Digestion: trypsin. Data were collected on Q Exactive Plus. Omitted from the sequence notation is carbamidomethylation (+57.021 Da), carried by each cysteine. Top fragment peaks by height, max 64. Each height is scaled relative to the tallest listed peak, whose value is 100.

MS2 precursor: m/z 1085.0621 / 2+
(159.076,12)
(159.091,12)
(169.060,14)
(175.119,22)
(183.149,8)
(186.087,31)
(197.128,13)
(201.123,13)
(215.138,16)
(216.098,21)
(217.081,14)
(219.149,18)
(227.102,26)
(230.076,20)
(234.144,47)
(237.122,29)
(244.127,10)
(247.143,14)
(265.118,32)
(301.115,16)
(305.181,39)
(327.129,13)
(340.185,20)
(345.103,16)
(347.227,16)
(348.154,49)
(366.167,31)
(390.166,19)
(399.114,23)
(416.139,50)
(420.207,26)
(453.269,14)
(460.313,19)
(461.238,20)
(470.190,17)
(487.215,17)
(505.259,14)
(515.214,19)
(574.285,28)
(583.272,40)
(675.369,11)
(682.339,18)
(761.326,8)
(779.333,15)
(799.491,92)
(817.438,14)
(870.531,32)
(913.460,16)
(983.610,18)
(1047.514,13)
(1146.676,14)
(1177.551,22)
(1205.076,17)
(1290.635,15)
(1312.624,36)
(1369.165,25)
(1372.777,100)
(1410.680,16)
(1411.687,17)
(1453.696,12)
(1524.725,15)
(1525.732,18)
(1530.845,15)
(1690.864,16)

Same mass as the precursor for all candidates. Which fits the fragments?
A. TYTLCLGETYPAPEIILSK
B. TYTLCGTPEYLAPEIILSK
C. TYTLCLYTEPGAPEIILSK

B, i.e. TYTLCGTPEYLAPEIILSK. Per candidate, the matched b and y ions number 9 for A, 12 for B and 9 for C.

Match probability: 0.99
Ion assignments: y12+ 1372.777 | y7+ 799.491 | b3-H2O+ 348.154 | y2+ 234.144 | y8+ 870.531 | b2+ 265.118 | b3+ 366.167 | a2+ 237.122 | PEYLA internal 574.285 | b4-H2O+ 461.238 | PEI internal 340.185 | PEY internal 390.166 | y4+ 460.313 | y9+ 983.610 | y15+ 1690.864 | y3+ 347.227 | b7-H2O+ 779.333 | y14+ 1530.845 | PEII internal 453.269 | y10+ 1146.676
Probable second peptide in the scan: ANDDVLSQSEVYDFTRPVFGNDVVYDASK/3 at m/z 1084.18, with b2+ 186.087 | b3+ 301.115 | y3+ 305.181 | b4+ 416.139 | y4+ 420.207 | y5+ 583.272 | y6+ 682.339 | y13+ 1410.680